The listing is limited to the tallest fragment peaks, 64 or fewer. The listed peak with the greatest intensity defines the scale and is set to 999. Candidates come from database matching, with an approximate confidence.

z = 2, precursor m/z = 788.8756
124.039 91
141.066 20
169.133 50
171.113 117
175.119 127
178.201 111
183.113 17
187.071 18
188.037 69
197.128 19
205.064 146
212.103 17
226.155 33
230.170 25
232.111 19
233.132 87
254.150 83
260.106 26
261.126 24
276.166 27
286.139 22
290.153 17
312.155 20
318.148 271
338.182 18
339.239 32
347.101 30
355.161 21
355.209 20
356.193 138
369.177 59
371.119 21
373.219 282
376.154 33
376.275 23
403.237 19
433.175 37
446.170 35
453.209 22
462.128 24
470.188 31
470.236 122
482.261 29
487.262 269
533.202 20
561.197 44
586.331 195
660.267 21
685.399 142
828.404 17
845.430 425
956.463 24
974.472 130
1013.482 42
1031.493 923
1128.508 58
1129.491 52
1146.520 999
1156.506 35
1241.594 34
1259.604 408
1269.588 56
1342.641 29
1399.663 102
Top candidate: IGM(ox)IDGEC(cam)VVNPTR [99%]
Modified residues: oxidation on M3 and carbamidomethylation on C8; Molecular formula: C64H109N19O23S2; Calculated mass: 1575.7385 Da; Share of listed intensity explained: 86%; Backbone bonds with an ion: 12 of 13; Protein: Polyribonucleotide nucleotidyltransferase 1, mitochondrial (Pnpt1, Q8K1R3); Species: Mus musculus; Order taken from the database: I1-G2
Matched peaks:
b2+	171.113
y1+	175.119
internal-GE	187.071
internal-GM(ox)	205.064
internal-NP	212.103
internal-C(cam)V-CO	232.111
internal-M(ox)I-CO	233.132
b3-CH4SO+	254.150
internal-C(cam)V	260.106
internal-M(ox)I	261.126
y2+	276.166
internal-IDG	286.139
a3+	290.153
b3+	318.148
internal-GEC(cam)	347.101
y3-H2O+	355.209
y3-NH3+	356.193
y3+	373.219
internal-M(ox)ID	376.154
internal-GM(ox)ID	433.175
internal-GEC(cam)V	446.170
internal-DGEC(cam)	462.128
y4-NH3+	470.236
b5-CH4SO+	482.261
y4+	487.262
y5+	586.331
y6+	685.399
y7-NH3+	828.404
y7+	845.430
y8-H2O+	956.463
y8+	974.472
y9-H2O+	1013.482
y9+	1031.493
y10-H2O+	1128.508
y10-NH3+	1129.491
y10+	1146.520
y11-H2O+	1241.594
y11+	1259.604
y12-CH4SO+	1342.641
y13-CH4SO+	1399.663

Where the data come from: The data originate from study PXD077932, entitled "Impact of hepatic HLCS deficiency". The sample was obtained from Mus musculus. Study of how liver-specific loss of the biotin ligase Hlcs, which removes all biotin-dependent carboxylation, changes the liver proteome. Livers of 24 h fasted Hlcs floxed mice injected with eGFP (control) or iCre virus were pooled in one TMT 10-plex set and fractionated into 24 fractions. Experimental condition: run type: fraction series; material: liver; genotype: Hlcs floxed; time: 24 h fasted; tmt mix: eGFP-injected control and iCre-injected Hlcs liver knockout; fraction: 13. Digestion enzyme: trypsin. Measured on Orbitrap Fusion Lumos (HCD).